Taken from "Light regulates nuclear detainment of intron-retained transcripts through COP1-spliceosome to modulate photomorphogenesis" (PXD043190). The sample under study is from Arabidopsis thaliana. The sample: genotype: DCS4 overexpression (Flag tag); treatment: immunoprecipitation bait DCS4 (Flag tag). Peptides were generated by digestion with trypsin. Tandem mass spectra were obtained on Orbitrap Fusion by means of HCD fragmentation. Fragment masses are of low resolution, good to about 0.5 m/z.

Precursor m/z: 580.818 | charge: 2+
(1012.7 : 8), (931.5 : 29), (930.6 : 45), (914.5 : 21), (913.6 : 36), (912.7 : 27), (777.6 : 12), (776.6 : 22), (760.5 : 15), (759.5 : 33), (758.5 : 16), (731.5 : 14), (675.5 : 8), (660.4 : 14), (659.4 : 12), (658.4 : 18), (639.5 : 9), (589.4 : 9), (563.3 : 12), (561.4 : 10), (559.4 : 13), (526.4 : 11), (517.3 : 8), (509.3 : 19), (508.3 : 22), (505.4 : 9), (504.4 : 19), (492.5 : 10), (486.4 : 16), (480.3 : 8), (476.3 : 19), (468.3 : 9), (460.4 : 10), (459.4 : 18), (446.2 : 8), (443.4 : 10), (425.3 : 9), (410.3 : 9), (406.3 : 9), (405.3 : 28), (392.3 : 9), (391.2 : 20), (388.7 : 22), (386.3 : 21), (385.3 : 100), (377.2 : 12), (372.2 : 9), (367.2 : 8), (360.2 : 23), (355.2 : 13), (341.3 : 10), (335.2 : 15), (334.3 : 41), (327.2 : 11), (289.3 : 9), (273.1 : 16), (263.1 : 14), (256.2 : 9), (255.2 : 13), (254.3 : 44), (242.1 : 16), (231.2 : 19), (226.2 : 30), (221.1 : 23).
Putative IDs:
1. YGIAVGNTPGVL [very strong, 99%]
PTMs: none | Calculated mass: 1159.6237 Da | Peptide ends: one end was not made by the enzyme | Residues whose order the peaks leave open: Y1-G2, P9-G10, V11-L12
Fragment annotation: {"b_2": 221.1, "y_2": 231.2, "b_3": 334.3, "a_4": 377.2, "y_4": 385.3, "y_4 isotope": 386.3, "b_4": 405.3, "b_4 isotope": 406.3, "y_5-H2O": 468.3, "a_5": 476.3, "y_5 or b_5-H2O": 486.4, "b_5": 504.4, "b_6": 561.4, "b_7-NH3": 658.4, "b_7": 675.5, "b_8-H2O": 758.5, "b_8": 776.6, "b_8 isotope": 777.6, "b_10": 930.6, "b_10 isotope": 931.5}